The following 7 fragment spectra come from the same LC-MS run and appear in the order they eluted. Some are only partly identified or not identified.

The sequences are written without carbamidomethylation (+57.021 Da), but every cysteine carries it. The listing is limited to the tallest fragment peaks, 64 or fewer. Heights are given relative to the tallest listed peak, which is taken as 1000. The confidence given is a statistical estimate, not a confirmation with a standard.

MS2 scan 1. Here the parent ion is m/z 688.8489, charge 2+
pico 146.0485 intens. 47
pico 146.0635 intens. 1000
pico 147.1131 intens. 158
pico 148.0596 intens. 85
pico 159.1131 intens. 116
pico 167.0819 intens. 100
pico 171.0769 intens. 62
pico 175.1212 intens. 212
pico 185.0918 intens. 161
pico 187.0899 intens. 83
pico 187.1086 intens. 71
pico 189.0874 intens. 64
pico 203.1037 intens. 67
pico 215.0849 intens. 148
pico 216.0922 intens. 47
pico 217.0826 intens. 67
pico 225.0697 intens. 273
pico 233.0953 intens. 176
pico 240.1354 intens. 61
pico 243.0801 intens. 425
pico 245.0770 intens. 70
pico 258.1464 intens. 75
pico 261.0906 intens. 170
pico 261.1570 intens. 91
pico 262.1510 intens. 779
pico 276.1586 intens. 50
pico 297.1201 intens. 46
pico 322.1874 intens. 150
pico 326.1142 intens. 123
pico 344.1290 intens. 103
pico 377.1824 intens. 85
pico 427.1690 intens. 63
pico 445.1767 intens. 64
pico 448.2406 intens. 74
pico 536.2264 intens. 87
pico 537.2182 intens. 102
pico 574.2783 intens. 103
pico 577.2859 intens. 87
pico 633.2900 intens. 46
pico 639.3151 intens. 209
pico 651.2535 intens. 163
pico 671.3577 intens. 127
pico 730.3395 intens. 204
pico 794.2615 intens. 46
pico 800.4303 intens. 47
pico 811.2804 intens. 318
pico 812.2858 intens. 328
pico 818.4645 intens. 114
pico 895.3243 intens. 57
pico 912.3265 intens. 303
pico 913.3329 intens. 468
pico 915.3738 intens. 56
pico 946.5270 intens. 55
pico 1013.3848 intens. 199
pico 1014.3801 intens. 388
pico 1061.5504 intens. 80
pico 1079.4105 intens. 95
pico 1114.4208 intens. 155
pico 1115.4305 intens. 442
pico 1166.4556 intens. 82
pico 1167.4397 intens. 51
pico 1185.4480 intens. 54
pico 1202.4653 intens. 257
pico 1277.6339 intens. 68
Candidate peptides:
* VSEDQKLEATEK (0.90)
Elemental formula: C57H97N15O24
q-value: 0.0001
Fragment assignments: 147.1131 = y1, 276.1586 = y2, 448.2406 = y4, 577.2859 = y5, 818.4645 = y7, 946.5270 = y8, 1061.5504 = y9, 1277.6339 = y11, 639.3151 = y11(2+), 187.1086 = b2, 800.4303 = b7, 258.1464 = y2-H2O, 159.1131 = a2

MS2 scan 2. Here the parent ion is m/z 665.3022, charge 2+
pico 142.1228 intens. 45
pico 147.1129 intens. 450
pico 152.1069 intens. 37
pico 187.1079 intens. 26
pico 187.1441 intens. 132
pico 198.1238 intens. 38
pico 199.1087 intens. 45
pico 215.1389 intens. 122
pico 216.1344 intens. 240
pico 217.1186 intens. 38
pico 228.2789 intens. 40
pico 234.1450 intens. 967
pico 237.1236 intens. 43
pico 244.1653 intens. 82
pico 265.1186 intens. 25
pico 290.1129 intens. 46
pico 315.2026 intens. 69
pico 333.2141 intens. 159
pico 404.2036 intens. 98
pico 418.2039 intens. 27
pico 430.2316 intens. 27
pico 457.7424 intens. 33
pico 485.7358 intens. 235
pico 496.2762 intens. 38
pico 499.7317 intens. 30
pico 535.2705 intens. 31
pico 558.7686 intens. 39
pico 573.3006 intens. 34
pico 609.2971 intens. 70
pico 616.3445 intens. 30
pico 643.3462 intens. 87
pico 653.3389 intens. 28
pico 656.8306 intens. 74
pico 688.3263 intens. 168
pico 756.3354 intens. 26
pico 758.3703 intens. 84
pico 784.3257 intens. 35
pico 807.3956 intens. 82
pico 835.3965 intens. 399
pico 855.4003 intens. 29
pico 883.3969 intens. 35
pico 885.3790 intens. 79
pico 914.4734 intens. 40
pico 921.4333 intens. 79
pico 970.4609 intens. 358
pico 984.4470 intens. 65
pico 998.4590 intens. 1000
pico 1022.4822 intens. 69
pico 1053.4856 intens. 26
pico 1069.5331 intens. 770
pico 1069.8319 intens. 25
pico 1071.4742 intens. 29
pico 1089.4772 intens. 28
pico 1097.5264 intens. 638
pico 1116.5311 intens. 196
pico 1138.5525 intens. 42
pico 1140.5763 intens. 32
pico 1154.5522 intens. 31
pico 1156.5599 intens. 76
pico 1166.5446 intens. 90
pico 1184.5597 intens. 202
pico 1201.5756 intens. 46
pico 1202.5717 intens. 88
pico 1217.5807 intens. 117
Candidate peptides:
* GSYTYDNVDAPK (0.90)
Elemental formula: C58H84N14O22
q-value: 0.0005
Fragment assignments: 147.1129 = y1, 244.1653 = y2, 315.2026 = y3, 430.2316 = y4, 643.3462 = y6, 758.3703 = y7, 921.4333 = y8, 1022.4822 = y9, 290.1129 = b3-H2O
Looks chimeric with: LTSDRDFYVSK, 2+, precursor 665.84. Ions: 215.1389 = b2, 234.1450 = y2, 333.2141 = y3, 496.2762 = y4, 573.3006 = b5, 688.3263 = b6, 835.3965 = b7, 914.4734 = y7, 998.4590 = b8, 1097.5264 = b9, 1116.5311 = y9, 1184.5597 = b10, 1217.5807 = y10

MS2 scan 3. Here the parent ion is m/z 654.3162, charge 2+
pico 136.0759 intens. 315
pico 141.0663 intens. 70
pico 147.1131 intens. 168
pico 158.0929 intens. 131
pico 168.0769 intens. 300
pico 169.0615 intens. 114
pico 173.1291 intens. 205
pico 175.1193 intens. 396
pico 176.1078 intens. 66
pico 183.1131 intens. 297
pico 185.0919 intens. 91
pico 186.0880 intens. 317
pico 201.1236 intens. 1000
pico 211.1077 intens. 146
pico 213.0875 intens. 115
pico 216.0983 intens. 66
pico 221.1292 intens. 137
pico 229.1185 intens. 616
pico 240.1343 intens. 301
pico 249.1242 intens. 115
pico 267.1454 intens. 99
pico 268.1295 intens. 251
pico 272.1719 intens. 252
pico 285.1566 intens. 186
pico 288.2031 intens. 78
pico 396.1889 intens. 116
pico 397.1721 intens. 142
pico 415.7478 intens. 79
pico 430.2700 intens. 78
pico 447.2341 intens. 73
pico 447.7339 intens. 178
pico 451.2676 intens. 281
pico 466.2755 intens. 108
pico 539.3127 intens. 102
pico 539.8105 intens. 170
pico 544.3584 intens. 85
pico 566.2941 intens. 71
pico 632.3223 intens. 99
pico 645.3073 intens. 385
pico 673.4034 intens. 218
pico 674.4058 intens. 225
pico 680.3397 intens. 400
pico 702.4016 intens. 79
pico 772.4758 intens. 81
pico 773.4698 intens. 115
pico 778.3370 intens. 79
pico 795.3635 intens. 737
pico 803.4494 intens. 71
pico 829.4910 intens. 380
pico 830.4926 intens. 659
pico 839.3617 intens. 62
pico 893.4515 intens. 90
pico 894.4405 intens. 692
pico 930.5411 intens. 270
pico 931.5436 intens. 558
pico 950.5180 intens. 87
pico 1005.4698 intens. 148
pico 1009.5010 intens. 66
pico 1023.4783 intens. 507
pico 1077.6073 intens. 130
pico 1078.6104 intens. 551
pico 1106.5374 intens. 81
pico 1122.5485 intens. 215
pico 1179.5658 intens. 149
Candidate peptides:
* QGVEVDNDYIR (0.99)
Elemental formula: C55H86N16O21
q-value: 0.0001
Fragment assignments: 175.1193 = y1, 288.2031 = y2, 451.2676 = y3, 566.2941 = y4, 680.3397 = y5, 795.3635 = y6, 894.4405 = y7, 1023.4783 = y8, 1122.5485 = y9, 1179.5658 = y10, 186.0880 = b2, 285.1566 = b3, 778.3370 = y6-NH3, 1005.4698 = y8-H2O, 168.0769 = b2-H2O, 169.0615 = b2-NH3, 267.1454 = b3-H2O, 268.1295 = b3-NH3, 396.1889 = b4-H2O, 397.1721 = b4-NH3, 839.3617 = b8-H2O, 158.0929 = a2, 645.3073 = prec-H2O(2+), 201.1236 = internal VE-CO, 211.1077 = internal VE-H2O, 229.1185 = internal VE, 136.0759 = imm(Y)

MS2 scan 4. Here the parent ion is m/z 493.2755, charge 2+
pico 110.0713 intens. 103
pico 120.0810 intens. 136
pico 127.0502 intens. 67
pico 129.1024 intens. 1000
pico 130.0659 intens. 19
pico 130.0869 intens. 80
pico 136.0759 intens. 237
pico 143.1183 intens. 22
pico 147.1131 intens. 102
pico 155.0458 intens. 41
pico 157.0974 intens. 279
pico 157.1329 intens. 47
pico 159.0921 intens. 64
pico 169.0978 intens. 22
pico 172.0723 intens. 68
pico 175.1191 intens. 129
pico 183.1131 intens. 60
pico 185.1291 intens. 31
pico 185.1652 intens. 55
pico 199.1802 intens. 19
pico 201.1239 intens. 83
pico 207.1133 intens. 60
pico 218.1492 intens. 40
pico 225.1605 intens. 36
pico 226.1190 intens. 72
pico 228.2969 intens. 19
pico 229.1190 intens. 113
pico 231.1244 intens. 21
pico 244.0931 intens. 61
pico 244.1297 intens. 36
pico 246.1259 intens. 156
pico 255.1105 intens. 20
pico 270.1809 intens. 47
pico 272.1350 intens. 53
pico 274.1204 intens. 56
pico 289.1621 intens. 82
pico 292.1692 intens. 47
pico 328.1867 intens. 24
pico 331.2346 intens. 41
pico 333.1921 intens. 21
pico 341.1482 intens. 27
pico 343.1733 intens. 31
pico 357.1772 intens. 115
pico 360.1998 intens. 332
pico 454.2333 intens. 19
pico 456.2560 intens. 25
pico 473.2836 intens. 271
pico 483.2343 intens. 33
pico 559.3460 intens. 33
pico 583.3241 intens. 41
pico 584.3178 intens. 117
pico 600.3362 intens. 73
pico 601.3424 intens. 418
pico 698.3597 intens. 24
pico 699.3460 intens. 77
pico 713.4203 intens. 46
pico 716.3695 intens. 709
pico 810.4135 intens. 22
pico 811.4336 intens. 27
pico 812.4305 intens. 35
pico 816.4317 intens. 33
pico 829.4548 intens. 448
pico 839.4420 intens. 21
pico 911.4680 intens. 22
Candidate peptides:
* GVLDQLANR (0.99)
Elemental formula: C41H72N14O14
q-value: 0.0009
Fragment assignments: 175.1191 = y1, 289.1621 = y2, 360.1998 = y3, 473.2836 = y4, 601.3424 = y5, 716.3695 = y6, 829.4548 = y7, 157.0974 = b2, 270.1809 = b3, 811.4336 = b8, 272.1350 = y2-NH3, 343.1733 = y3-NH3, 456.2560 = y4-NH3, 584.3178 = y5-NH3, 698.3597 = y6-H2O, 699.3460 = y6-NH3, 812.4305 = y7-NH3, 129.1024 = a2, 157.1329 = internal LA-CO, 185.1291 = internal LA, 201.1239 = internal LD-CO, 229.1190 = internal LD, 244.0931 = internal DQ, 328.1867 = internal VLD, 357.1772 = internal LDQ

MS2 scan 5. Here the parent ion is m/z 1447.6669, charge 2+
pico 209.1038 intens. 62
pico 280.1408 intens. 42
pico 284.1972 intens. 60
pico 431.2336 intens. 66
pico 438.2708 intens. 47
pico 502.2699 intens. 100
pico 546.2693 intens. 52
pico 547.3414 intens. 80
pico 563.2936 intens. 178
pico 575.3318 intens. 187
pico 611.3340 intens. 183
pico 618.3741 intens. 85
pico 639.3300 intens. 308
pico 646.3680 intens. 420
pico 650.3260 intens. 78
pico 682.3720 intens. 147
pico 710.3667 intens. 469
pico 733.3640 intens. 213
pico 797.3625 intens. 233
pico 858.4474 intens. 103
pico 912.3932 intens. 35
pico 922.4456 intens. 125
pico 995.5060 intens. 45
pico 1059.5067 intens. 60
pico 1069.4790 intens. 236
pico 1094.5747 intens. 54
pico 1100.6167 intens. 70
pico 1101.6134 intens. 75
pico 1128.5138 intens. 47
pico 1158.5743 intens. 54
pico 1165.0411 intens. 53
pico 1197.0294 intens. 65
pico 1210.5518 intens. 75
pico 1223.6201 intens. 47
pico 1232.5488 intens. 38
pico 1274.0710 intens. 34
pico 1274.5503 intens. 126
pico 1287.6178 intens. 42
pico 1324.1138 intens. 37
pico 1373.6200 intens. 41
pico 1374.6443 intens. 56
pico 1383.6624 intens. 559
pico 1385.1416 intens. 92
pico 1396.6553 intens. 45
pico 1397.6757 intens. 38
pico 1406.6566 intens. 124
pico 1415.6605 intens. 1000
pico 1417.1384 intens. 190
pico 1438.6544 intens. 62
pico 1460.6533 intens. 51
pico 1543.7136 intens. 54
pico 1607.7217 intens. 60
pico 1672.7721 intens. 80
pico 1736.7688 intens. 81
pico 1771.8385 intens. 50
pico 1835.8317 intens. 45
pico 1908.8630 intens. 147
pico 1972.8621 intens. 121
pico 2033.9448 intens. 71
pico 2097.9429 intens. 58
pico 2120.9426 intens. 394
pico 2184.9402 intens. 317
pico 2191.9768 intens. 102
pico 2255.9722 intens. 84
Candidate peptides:
* AIVM[+15.9949]AHAPDHVEFSVSFQDM[+15.9949]SPQYR (0.99)
Elemental formula: C127H188N34O40S2
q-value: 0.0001
Fragment assignments: 563.2936 = y4, 650.3260 = y5, 797.3625 = y6, 912.3932 = y7, 1274.5503 = y10, 1373.6200 = y11, 1460.6533 = y12, 1607.7217 = y13, 1736.7688 = y14, 1835.8317 = y15, 1128.5138 = y19(2+), 1197.0294 = y20(2+), 1232.5488 = y21(2+), 284.1972 = b3, 431.2336 = b4, 502.2699 = b5, 639.3300 = b6, 710.3667 = b7, 922.4456 = b9, 1059.5067 = b10, 1158.5743 = b11, 1287.6178 = b12, 546.2693 = y4-NH3, 733.3640 = y6-CH4SO, 1210.5518 = y10-CH4SO, 1396.6553 = y12-CH4SO, 1543.7136 = y13-CH4SO, 1672.7721 = y14-CH4SO, 1771.8385 = y15-CH4SO, 1165.0411 = y20-CH4SO(2+), 438.2708 = b5-CH4SO, 575.3318 = b6-CH4SO, 646.3680 = b7-CH4SO, 858.4474 = b9-CH4SO, 995.5060 = b10-CH4SO, 1094.5747 = b11-CH4SO, 1223.6201 = b12-CH4SO, 611.3340 = a6, 682.3720 = a7, 1415.6605 = prec-CH4SO(2+), 1438.6544 = prec-H2O(2+), 280.1408 = internal AHA

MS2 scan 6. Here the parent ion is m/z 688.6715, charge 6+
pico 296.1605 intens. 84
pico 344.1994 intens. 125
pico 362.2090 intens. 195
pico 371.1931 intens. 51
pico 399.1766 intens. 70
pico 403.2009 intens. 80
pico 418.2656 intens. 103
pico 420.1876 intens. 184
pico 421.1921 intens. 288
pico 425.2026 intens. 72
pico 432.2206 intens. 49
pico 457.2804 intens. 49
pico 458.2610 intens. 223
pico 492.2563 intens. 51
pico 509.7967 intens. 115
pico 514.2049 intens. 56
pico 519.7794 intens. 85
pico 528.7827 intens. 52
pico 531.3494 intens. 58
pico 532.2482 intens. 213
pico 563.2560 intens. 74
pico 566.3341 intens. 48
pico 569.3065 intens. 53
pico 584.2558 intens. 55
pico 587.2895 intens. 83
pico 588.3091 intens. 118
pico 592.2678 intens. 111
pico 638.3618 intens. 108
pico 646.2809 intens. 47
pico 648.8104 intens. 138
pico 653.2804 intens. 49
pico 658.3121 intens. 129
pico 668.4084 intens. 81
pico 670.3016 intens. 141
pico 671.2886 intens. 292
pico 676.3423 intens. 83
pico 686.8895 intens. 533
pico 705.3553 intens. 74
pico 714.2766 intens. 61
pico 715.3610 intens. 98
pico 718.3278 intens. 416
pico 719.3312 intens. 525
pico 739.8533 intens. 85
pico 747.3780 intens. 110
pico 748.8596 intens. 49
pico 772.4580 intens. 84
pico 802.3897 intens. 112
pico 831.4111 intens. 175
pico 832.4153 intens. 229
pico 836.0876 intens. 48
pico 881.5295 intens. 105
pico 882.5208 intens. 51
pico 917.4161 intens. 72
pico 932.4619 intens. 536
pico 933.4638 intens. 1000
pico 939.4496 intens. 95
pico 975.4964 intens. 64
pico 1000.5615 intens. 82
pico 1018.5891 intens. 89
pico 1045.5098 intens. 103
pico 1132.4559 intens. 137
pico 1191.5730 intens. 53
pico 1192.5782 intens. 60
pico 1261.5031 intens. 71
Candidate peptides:
* EALEQIHQNFGNLESMSLHASTSDDPGSIHNVHLTVAK (0.60)
Fragment assignments: 418.2656 = y4, 531.3494 = y5, 668.4084 = y6, 509.7967 = y9(2+), 566.3341 = y10(2+), 638.3618 = y12(2+), 686.8895 = y13(2+), 458.2610 = y13(3+), 1000.5615 = y9-H2O, 296.1605 = b3-H2O, 425.2026 = b4-H2O, 1045.5098 = b9-H2O, 1192.5782 = b10-H2O, 371.1931 = internal LEQ, 432.2206 = internal FGNL, 492.2563 = internal PGSIH

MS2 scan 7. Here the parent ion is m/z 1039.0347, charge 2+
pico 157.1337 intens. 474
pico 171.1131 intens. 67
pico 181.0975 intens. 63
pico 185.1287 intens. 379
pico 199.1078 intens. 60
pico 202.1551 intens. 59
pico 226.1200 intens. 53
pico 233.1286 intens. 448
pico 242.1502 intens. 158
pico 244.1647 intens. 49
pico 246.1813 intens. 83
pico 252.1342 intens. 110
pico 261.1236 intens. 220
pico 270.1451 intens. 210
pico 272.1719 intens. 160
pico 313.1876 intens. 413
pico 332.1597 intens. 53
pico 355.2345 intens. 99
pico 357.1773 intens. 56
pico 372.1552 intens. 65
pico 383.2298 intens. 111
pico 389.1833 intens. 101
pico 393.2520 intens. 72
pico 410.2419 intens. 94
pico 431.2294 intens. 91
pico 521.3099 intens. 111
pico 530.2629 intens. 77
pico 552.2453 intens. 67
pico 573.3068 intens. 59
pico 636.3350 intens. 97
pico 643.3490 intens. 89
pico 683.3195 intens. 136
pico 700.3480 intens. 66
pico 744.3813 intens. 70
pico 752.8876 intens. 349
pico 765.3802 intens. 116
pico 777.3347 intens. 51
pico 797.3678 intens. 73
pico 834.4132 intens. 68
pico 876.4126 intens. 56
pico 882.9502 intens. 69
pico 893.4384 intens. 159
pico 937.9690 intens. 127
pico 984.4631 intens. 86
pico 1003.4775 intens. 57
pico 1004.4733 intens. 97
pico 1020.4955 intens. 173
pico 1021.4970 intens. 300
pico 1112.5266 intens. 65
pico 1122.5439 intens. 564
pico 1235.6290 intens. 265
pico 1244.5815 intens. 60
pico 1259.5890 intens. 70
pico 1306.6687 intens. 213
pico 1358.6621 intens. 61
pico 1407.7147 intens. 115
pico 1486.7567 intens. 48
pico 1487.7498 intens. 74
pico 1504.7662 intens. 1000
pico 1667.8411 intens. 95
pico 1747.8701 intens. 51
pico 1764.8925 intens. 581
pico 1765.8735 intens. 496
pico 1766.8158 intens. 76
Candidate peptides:
* ALQPYPTAITQQEDQFVK (0.99)
Elemental formula: C94H145N23O30
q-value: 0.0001
Fragment assignments: 246.1813 = y2, 393.2520 = y3, 521.3099 = y4, 636.3350 = y5, 765.3802 = y6, 893.4384 = y7, 1021.4970 = y8, 1122.5439 = y9, 1235.6290 = y10, 1306.6687 = y11, 1407.7147 = y12, 1504.7662 = y13, 752.8876 = y13(2+), 1667.8411 = y14, 834.4132 = y14(2+), 1764.8925 = y15, 882.9502 = y15(2+), 185.1287 = b2, 313.1876 = b3, 410.2419 = b4, 573.3068 = b5, 876.4126 = y7-NH3, 1003.4775 = y8-H2O, 1004.4733 = y8-NH3, 1486.7567 = y13-H2O, 1487.7498 = y13-NH3, 744.3813 = y13-NH3(2+), 1747.8701 = y15-NH3, 937.9690 = y16-H2O(2+), 157.1337 = a2, 171.1131 = internal PT-CO, 181.0975 = internal PT-H2O, 199.1078 = internal PT, 226.1200 = internal QP, 233.1286 = internal PY-CO, 242.1502 = internal LQ, 252.1342 = internal PTA-H2O, 261.1236 = internal PY, 270.1451 = internal PTA, 383.2298 = internal PTAI, 389.1833 = internal QPY, 530.2629 = internal PYPTA, 643.3490 = internal PYPTAI

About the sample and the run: The sample is from Bombyx mori. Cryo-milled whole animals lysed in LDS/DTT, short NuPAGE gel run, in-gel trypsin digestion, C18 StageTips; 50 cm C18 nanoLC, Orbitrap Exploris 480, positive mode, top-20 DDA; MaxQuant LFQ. The sample: material: whole animal; time: egg, freshly laid (white); stage: egg. The digest was prepared with trypsin. Tandem mass spectra were obtained on Orbitrap Exploris 480 by means of HCD fragmentation.